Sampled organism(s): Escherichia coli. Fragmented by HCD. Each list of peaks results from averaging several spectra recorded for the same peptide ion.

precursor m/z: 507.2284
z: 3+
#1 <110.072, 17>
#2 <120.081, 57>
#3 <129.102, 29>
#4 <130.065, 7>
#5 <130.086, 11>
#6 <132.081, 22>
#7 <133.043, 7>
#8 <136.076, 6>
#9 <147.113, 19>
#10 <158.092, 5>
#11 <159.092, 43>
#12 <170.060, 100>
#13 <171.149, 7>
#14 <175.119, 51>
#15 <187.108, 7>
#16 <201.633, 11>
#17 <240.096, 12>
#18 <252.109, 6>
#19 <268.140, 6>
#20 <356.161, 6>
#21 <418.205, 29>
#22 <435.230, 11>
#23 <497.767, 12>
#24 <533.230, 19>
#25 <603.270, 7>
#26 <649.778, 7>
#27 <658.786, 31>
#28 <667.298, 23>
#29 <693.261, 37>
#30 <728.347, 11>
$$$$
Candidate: WQRQEVC[+57.0215]DNER [confident]
Mods: carbamidomethylation on C7
Elemental formula: C61H94N22O22S
Monoisotopic mass: 1518.6634 Da
From protein: Putative glutamate--cysteine ligase 2 (ybdK, P77213)
Residues: 105-115
Organism: Escherichia coli
Fragment assignments: immonium C(cam) = 133.043; y1-NH3+ = 158.092; immonium W = 159.092; y1+ = 175.119; b5-NH3++ = 356.161; y3+ = 418.205; y4+ = 533.230; y9++ = 603.270; y10-NH3++ = 658.786; y10++ = 667.298; y5+ = 693.261; b5+ = 728.347